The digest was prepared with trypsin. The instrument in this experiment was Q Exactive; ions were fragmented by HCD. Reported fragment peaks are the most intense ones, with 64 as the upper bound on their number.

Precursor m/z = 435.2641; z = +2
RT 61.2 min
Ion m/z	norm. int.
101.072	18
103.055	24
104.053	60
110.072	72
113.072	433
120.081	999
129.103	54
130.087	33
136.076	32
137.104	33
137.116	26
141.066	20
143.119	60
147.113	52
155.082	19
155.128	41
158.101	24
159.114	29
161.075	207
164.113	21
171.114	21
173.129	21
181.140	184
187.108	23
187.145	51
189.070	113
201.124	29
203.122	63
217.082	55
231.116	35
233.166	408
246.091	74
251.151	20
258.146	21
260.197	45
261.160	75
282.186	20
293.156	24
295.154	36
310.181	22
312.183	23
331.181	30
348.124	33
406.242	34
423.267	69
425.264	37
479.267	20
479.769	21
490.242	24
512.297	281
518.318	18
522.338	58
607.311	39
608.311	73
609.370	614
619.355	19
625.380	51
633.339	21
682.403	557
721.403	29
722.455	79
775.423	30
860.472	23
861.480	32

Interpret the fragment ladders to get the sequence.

The precursor at m/z 435.2641, charge 2+, has a neutral mass of 868.514 Da.

y series, reading in from the C-terminus, initial value water plus a proton (19.018):
y1 181.140: +162.122 = R(+6.02)
y2 310.181: +129.041 = E
y3 423.267: +113.086 = L/I
y4 522.338: +99.071 = V
y5 609.370: +87.032 = S
y6 722.455: +113.085 = L/I
How far from the last y ion to MH+? 147.07 = F

The matched peptide is FLSVLER[+6.0201], calculated mass 868.511 Da. The mass differences alone cannot distinguish L from I.

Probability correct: 99%
Ions assigned: imm F (120.081) | SV-CO internal (159.114) | y1-NH3 (164.113) | LS-CO internal (173.129) | y1 (181.140) | SV internal (187.108) | LS internal (201.124) | a2 (233.166) | b2 (261.160) | y2-NH3 (293.156) | y2 (310.181) | y3-NH3 (406.242) | y3 (423.267) | y4 (522.338) | y5 (609.370) | y6 (722.455)